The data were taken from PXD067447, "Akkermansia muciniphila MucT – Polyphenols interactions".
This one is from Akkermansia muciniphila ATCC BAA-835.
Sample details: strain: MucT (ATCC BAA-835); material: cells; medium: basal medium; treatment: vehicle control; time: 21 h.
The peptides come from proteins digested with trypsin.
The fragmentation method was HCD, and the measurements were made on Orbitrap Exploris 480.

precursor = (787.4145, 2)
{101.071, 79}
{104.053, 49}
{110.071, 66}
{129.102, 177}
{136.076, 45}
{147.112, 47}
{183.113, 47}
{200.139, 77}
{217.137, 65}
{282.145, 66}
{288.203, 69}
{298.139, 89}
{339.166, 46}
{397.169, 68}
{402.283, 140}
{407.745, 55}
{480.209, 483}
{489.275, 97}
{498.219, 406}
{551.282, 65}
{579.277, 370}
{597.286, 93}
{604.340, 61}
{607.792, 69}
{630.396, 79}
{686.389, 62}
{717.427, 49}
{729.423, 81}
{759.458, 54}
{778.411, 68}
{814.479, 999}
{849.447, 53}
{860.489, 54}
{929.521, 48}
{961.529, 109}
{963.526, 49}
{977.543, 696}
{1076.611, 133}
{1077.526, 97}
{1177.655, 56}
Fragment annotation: 147.112 y1, 402.283 y3, 604.340 y5, 717.427 y6, 814.479 y7, 407.745 y7++, 977.543 y8, 489.275 y8++, 1076.611 y9, 1177.655 y10, 282.145 b3, 397.169 b4, 498.219 b5, 597.286 b6, 129.102 y1-H2O, 480.209 b5-H2O, 579.277 b6-H2O, 778.411 parent-H2O++, 101.071 Imm-Q, 136.076 Imm-Y
Top candidate: (-17.03)-QAVDTVYPLSDVRK (confidence 99%)
Theoretical neutral mass: 1572.8148 Da
Intensity explained: 76%
Bond coverage: 9 of 13
Source protein: enoyl-[acyl-carrier-protein] reductase (Amuc_1190, B2URD0)
Position in protein: 299-312
Stretches of unproven order: Q1-V3, S10-D11, V12-R13